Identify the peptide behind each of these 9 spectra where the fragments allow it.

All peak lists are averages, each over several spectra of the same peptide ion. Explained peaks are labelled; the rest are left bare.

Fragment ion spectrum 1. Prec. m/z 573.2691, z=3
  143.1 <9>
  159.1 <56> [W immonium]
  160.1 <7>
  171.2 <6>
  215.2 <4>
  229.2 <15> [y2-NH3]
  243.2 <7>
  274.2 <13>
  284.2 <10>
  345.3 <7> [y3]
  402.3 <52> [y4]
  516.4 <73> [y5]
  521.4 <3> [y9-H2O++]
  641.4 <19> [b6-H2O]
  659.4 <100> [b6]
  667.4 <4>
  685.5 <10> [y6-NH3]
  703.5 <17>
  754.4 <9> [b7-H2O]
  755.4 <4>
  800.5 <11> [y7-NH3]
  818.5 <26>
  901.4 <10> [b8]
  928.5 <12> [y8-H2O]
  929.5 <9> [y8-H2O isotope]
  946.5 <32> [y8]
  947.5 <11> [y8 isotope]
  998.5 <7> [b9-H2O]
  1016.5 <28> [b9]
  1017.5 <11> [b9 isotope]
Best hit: HATAYDLEDWNGVAR, probability 99%
Calculated monoisotopic mass: 1716.7856 Da
Residues whose order the peaks leave open: H1-D6, V13-R15

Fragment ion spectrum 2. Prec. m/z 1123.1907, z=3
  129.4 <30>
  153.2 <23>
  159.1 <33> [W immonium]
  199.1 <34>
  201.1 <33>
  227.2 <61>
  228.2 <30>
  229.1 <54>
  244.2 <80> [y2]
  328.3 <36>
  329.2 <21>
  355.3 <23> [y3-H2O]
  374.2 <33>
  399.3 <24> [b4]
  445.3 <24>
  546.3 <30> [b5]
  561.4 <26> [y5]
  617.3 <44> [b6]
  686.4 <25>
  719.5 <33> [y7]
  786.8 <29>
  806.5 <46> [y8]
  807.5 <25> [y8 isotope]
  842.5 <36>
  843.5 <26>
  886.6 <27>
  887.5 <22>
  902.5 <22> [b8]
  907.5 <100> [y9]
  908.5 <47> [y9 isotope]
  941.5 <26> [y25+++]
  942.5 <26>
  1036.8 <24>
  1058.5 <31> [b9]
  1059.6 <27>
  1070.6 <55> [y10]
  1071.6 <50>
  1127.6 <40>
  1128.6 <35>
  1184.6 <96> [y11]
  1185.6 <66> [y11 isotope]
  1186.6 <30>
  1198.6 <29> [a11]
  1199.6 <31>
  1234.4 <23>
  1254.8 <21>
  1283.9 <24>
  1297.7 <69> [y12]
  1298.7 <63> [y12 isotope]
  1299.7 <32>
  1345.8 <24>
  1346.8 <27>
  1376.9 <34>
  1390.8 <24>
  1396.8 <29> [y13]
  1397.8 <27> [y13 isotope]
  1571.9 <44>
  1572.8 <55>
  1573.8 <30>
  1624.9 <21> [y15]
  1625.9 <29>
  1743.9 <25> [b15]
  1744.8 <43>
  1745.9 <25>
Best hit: GDPEFAWVRPASEWDPMVLNYTSGTTSEPK, probability 99%
Calculated monoisotopic mass: 3366.5503 Da
Residues whose order the peaks leave open: G1-E4, W7-V8, P10-D15, P16-M17, G24-T25, T26-E28, P29-K30

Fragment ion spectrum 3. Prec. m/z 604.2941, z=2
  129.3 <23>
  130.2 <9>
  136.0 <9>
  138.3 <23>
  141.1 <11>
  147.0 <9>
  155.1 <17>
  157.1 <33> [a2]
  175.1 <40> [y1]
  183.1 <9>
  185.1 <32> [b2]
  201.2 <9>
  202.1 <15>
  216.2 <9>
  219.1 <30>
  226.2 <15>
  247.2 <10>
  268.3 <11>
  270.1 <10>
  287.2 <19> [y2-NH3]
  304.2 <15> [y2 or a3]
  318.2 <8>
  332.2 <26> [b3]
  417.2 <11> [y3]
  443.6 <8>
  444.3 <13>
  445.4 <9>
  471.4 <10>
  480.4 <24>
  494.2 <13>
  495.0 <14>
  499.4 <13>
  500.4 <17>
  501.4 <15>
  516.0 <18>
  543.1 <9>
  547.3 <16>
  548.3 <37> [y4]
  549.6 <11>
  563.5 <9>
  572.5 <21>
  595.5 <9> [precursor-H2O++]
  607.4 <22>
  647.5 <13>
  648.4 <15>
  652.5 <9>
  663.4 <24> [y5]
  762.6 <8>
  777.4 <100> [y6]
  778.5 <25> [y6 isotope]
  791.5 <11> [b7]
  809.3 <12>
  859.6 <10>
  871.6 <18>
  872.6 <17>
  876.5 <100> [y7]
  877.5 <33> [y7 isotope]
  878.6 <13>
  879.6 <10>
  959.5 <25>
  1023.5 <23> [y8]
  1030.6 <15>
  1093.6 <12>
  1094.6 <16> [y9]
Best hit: IAM[Oxidation]VNDMIER, probability 99%
Calculated monoisotopic mass: 1206.5737 Da
Residues whose order the peaks leave open: I8-E9

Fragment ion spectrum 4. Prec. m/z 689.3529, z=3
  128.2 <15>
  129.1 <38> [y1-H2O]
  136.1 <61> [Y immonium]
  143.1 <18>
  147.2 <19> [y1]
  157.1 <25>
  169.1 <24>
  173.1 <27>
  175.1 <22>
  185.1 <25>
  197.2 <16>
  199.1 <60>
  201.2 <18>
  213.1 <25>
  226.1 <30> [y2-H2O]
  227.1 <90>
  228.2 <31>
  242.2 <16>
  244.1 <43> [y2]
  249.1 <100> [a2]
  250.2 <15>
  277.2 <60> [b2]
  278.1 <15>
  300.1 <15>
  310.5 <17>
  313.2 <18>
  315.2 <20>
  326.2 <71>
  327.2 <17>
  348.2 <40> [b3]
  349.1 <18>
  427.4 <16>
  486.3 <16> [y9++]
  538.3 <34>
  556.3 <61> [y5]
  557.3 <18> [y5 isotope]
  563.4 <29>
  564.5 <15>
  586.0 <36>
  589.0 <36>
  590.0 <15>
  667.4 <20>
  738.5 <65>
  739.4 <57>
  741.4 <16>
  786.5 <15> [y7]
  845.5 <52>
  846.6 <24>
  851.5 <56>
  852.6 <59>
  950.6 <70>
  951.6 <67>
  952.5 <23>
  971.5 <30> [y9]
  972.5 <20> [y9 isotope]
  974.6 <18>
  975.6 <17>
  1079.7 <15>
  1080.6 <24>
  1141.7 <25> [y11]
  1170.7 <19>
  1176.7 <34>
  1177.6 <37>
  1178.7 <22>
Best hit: IYAIFTSEGINADDPSKPK, probability 90%
Calculated monoisotopic mass: 2065.0368 Da
Residues whose order the peaks leave open: I1-Y2, I4-E8, G9-I10, N11-A12, P15-K17

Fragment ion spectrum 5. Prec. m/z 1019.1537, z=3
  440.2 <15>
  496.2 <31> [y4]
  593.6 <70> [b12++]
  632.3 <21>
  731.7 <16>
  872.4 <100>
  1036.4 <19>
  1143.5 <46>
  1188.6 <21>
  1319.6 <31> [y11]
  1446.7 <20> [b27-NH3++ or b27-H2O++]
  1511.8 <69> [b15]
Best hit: GLVVGLNHHSGDPIDPQM[Oxidation]EGIFDN[Deamidated]YSVK, probability 25%; else GLVVGLNHHSGDPIDPQ[Deamidated]M[Oxidation]EGIFDNYSVK, probability 25%; else GLVVGLN[Deamidated]HHSGDPIDPQM[Oxidation]EGIFDNYSVK, probability 10%

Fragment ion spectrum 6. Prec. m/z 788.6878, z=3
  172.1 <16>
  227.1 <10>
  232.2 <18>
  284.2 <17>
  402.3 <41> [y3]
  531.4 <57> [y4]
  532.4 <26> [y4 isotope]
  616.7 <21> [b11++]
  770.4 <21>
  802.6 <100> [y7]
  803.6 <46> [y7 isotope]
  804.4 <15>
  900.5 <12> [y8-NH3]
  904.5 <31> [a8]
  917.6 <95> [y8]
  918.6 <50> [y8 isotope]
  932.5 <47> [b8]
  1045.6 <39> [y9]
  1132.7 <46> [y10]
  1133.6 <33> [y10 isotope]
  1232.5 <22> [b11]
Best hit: GRN[Deamidated]GYYGYGNESQDGTIELNR, probability 90%
Calculated monoisotopic mass: 2363.0414 Da
Residues whose order the peaks leave open: G1-Y8, G9-E11, G15-I17, L19-R21

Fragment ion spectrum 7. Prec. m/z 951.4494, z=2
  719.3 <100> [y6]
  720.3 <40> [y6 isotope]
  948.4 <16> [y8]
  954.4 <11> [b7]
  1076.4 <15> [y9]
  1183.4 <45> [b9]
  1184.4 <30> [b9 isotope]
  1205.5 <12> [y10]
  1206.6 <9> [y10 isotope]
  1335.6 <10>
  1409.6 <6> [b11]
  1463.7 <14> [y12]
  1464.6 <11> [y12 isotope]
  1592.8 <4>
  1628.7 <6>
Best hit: FYKEEEKNDPEFAQK, probability 90%
Calculated monoisotopic mass: 1900.8843 Da
Residues whose order the peaks leave open: F1-K3, N8-D9, P10-E11, F12-K15

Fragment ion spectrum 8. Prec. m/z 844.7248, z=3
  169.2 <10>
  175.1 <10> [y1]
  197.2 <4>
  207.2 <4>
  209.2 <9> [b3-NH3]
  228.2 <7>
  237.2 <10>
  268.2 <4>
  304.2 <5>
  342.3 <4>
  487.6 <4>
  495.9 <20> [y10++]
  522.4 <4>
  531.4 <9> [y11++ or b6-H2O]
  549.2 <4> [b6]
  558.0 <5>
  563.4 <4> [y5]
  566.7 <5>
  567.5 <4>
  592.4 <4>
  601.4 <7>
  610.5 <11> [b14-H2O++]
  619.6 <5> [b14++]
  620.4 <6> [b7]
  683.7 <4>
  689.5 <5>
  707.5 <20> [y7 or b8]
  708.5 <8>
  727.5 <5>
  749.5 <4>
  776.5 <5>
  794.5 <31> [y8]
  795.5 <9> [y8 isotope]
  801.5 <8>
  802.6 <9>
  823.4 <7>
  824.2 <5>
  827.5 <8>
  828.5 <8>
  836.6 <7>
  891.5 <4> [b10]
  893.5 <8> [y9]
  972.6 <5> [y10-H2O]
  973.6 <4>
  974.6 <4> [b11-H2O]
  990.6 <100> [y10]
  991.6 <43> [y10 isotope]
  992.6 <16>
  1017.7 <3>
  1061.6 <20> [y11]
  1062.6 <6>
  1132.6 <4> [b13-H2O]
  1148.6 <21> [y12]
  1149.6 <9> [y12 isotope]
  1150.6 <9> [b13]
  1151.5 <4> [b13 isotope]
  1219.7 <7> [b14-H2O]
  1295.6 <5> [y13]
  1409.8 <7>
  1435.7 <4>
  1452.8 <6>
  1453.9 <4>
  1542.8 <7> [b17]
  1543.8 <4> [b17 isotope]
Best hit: GPAADHASPSTSASFSAPVSGSTATDR, probability 99%
Calculated monoisotopic mass: 2531.1524 Da
Residues whose order the peaks leave open: G1-H6, S8-S10, T11-A13, S20-S22, T23-D26

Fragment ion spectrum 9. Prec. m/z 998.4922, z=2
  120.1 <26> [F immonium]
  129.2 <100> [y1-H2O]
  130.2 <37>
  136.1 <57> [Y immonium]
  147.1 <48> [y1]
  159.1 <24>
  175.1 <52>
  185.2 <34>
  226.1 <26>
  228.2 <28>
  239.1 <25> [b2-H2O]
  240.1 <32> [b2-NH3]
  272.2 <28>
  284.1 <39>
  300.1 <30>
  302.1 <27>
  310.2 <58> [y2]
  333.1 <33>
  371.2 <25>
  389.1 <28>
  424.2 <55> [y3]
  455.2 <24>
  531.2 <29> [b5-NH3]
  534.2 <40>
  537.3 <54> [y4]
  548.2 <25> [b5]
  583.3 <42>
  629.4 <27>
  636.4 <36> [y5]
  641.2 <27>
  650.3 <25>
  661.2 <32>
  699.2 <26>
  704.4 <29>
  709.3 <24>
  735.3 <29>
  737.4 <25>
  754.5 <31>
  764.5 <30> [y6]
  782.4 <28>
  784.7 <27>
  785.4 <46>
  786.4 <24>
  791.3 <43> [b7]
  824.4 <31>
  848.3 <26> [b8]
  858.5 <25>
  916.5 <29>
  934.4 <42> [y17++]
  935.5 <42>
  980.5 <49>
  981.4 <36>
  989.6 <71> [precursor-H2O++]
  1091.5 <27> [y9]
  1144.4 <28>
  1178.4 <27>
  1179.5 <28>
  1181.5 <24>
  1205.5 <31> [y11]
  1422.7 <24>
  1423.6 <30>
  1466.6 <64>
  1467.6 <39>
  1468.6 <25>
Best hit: KQFGSQDGGPETQVLNYK, probability 99%
Calculated monoisotopic mass: 1994.9698 Da
Residues whose order the peaks leave open: Q2-S5, Q6-D7, P10-T12

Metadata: The sample under study is from Zea mays. The fragmentation method was HCD. Expect fragment mass errors of up to 0.5 m/z.